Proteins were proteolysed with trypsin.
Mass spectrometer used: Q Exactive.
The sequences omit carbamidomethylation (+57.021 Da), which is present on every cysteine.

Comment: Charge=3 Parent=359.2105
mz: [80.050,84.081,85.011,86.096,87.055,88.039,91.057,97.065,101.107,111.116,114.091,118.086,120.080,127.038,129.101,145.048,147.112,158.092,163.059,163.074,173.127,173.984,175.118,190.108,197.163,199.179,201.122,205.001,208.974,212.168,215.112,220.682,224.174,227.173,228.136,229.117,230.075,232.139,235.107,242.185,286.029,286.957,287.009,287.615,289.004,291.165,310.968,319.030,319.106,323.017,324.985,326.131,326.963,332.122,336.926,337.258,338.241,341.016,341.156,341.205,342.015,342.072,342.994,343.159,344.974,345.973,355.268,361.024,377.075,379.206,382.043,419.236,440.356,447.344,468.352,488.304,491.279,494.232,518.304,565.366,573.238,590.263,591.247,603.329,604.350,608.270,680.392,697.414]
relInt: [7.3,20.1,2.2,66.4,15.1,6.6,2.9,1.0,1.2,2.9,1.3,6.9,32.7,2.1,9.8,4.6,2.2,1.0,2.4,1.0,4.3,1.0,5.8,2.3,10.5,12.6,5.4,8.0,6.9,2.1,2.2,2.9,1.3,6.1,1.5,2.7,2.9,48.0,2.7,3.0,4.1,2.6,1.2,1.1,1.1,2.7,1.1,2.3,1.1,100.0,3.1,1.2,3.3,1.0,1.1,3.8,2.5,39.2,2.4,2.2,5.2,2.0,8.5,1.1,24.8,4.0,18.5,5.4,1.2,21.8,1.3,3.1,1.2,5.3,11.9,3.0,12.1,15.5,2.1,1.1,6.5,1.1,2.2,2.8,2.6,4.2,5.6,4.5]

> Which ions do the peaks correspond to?
imm K-NH3 84.081; imm L/I 86.096; imm N 87.055; imm D 88.039; a1 101.107; imm F 120.080; y1-NH3 158.092; y1 175.118; y3++ 190.108; y2-NH3 215.112; b2-H2O 224.174; y2 232.139; b2 242.185; b3-H2O 337.258; b3-NH3 338.241; IND internal 343.159; b3 355.268; y3 379.206; a4 440.356; b4 468.352; y4 494.232; b5-NH3 565.366; y5-H2O 590.263; y5-NH3 591.247; y5 608.270; b6-NH3 680.392; b6 697.414

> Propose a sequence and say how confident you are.
* KLLINDFGR, secure